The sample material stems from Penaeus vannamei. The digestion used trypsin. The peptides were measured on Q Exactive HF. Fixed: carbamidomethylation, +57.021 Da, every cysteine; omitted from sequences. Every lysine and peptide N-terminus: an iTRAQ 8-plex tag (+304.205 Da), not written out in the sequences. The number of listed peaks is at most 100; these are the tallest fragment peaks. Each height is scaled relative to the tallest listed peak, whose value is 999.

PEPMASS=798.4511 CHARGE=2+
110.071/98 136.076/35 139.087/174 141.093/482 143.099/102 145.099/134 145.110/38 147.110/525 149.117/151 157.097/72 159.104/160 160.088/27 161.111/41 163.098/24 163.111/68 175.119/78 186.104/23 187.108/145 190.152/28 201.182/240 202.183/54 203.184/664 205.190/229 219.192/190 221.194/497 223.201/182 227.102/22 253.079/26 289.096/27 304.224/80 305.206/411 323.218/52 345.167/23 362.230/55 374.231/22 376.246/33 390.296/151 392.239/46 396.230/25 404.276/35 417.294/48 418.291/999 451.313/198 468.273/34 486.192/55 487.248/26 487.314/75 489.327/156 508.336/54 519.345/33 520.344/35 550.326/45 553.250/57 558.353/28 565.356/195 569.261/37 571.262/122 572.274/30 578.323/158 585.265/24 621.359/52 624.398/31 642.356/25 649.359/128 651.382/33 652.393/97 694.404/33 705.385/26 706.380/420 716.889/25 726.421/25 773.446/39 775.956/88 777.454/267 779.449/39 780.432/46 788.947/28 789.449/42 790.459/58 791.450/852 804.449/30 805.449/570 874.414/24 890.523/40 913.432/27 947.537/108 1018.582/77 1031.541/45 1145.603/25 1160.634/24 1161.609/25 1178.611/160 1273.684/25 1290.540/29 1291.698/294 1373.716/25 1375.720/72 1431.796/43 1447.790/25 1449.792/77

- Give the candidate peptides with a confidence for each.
  * ICAGVPEGGK (prob. 99%)

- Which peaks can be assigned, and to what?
  418.29 b1; 791.45 y5; 805.45 b5; 706.38 b4; 777.45 a5; 451.31 y1; 565.36 y3; 1178.61 y9; 578.32 b2; 390.30 a1; 649.36 b3; 947.54 y7; 1018.58 y8; 508.34 y2; 621.36 a3; 550.33 a2; 1031.54 b7; 789.45 parent-18^2; 890.52 y6; 773.45 y5-18; 694.40 y4; 289.10 int. CAG; 1145.60 b9; 396.23 y5^2

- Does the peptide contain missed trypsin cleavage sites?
  Count: 0.

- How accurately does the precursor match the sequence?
  theoretical_mz=798.4554; error=-5.4 ppm.

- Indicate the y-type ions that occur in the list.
  y1, y2, y3, y4, y5, y6, y7, y8 and y9.